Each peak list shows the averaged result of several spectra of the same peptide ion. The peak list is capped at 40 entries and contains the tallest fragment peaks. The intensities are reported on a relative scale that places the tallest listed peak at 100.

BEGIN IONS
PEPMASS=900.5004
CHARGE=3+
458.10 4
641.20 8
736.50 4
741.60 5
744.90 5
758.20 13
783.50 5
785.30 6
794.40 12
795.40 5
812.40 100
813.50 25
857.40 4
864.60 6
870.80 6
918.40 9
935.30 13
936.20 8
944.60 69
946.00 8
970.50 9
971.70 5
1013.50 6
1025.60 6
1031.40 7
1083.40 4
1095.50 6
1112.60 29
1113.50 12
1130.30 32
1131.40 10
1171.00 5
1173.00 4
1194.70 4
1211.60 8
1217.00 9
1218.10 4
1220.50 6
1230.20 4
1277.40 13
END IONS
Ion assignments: 812.40 -> y7 | 1025.60 -> y9 | 1112.60 -> y10 | 1211.60 -> y11 | 1173.00 -> y22++ | 918.40 -> b8 | 1031.40 -> b9 | 1130.30 -> b10 | 744.90 -> b14++ | 944.60 -> b18++ | 1171.00 -> b22++ | 1095.50 -> y10-NH3 | 641.20 -> b6-NH3 | 1013.50 -> b9-H2O | 935.30 -> b18-H2O++ | 794.40 -> b15++ or y7-H2O | 1277.40 -> b24++ or y24-H2O++ | 813.50 -> y7 isotope | 1113.50 -> y10 isotope | 1131.40 -> b10 isotope
Matches:
1. QLITSDFILVSGDVVSNVPLNEVLK, 90%
Formula: C122H203N29O39
Monoisotopic mass: 2698.4793 Da
Share of listed intensity explained: 76%
Bonds covered: 9 of 24
Taxon: Schizosaccharomyces pombe
Residues whose order the peaks leave open: Q1-I3, T4-I8, S11-V14, N17-V18, P19-E22, V23-K25

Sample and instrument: The sample is from Schizosaccharomyces pombe. Fragmentation = CID. Fragment tolerance: 0.5 m/z.